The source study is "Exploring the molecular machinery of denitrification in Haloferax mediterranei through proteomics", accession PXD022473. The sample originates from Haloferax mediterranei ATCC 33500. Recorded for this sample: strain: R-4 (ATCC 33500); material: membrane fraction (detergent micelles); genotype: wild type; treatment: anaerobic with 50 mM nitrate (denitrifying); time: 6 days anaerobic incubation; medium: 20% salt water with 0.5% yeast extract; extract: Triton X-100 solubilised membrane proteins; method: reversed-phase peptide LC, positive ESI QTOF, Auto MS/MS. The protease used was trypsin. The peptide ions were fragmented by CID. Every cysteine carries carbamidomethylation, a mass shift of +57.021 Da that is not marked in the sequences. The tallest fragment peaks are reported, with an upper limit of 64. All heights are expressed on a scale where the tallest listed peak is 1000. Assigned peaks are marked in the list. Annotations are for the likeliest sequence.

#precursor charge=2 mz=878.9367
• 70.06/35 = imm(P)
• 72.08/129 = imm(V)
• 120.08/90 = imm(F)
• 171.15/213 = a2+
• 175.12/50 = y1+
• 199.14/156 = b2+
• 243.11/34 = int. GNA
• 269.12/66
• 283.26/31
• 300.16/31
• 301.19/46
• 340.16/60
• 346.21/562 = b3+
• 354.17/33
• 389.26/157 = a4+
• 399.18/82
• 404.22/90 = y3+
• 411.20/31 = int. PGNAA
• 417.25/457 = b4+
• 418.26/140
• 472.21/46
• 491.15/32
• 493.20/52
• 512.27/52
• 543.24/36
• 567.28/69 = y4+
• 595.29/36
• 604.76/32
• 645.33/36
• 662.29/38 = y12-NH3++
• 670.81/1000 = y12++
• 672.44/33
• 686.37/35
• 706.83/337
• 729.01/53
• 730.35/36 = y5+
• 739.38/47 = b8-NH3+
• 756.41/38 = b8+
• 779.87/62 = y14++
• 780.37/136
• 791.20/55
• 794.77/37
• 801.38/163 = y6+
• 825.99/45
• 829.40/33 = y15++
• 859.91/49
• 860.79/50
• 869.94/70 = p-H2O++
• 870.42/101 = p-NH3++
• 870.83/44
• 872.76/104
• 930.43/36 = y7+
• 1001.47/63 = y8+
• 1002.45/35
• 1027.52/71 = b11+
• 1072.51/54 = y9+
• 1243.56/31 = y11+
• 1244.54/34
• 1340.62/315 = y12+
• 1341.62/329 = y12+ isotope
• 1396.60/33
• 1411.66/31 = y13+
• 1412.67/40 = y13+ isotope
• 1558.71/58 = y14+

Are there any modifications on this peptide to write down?
None to report.

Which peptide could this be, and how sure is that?
VVFAPGNAAEAYYQTR
Confidence: very strong, 99%
Other contenders: nothing close

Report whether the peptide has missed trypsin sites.
There are none.

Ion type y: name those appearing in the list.
y1, y3, y4, y5, y6, y7, y8, y9, y11, y12, y13, y14 and y15.

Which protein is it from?
2-oxoglutarate synthase subunit KorA (porA, I3R4C1), residues 355 to 370.